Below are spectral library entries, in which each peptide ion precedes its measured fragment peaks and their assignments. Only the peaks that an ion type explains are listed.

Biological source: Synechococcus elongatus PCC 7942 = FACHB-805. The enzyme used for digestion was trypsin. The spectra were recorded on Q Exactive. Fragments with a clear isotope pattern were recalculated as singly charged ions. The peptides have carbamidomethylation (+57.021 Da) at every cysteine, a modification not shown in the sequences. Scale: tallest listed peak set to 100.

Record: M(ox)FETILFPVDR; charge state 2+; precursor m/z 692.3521
[267.116, 100] "a2"
[746.418, 92] "y6"
[486.267, 84] "y4"
[175.119, 79] "y1"
[295.111, 79] "b2"
[960.547, 75] "y8"
[633.336, 69] "y5"
[424.155, 42] "b3"
[120.081, 40] "immonium F"
[859.503, 36] "y7"
[507.190, 30] "b4-H2O"
[360.156, 27] "b3-CH4SO"
[1089.591, 22] "y9"
[231.113, 16] "b2-CH4SO"
[469.238, 15] "y4-NH3"
[378.167, 13] "FET internal"
[525.197, 9] "b4"
Assignment confidence: 0.99

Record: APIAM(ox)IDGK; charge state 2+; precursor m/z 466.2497
[141.102, 100] "a2"
[169.097, 84] "b2"
[204.135, 72] "y2"
[129.102, 66] "y1-H2O"
[650.315, 53] "y6"
[586.319, 32] "y6-CH4SO"
[147.112, 27] "y1"
[763.403, 26] "y7"
[130.086, 17] "y1-NH3"
[699.400, 15] "y7-CH4SO"
[319.163, 12] "y3"
Assignment confidence: 0.99

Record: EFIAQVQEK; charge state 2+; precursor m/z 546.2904
[249.123, 100] "a2"
[702.377, 85] "y6"
[120.081, 50] "immonium F"
[503.281, 48] "y4"
[277.118, 44] "b2"
[815.462, 30] "y7"
[372.192, 24] "b3-H2O"
[614.313, 23] "y5-NH3"
[631.345, 21] "y5"
[387.189, 17] "y3-NH3"
[386.204, 16] "y3-H2O"
[258.145, 16] "y2-H2O"
[259.108, 14] "b2-H2O"
[147.112, 14] "y1"
[129.102, 14] "y1-H2O"
[404.213, 13] "y3"
[276.157, 12] "y2"
Assignment confidence: 0.99